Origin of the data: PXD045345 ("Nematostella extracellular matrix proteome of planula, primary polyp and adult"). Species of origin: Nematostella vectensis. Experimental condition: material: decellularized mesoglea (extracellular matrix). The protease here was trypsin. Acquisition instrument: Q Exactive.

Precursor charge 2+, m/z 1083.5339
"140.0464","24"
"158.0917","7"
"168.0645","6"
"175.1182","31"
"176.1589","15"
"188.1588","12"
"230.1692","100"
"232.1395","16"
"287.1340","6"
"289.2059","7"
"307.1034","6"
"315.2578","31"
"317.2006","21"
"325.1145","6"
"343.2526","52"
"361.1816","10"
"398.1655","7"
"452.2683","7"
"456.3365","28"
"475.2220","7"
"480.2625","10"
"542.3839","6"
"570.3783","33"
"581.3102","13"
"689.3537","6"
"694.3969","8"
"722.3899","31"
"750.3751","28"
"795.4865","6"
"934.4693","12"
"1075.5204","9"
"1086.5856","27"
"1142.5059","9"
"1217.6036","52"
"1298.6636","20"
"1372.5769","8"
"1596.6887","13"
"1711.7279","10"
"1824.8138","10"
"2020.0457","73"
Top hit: (tmt)-IINPQGGDNYDLFEEGR (high, 99%)
Modifications: a TMT 6/10/11-plex tag on the N-terminus | Elemental formula: C92[13C]4H145N24[15N]O32 | Calculated monoisotopic mass: 2165.0592 Da | Share of listed intensity explained: 47% | Cleavages seen: 9 of 16 | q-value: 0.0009 | Protein match: HP domain-containing protein (NEMVEDRAFT_v1g203827, A7RY13) | Position in protein: 653-669 | Organism: Nematostella vectensis | Order not fixed by the main ion series: P4-Q5, G6-D8, N9-D11, L12-E14
Labelled peaks: {"y1-NH3": 158.0917, "y1": 175.1182, "cleaved tag": 230.1692, "y2": 232.1395, "a1": 315.2578, "b1": 343.2526, "y3": 361.1816, "b2": 456.3365, "a3": 542.3839, "b3": 570.3783, "y6": 750.3751, "b5": 795.4865, "y9": 1142.5059, "y14": 1596.6887}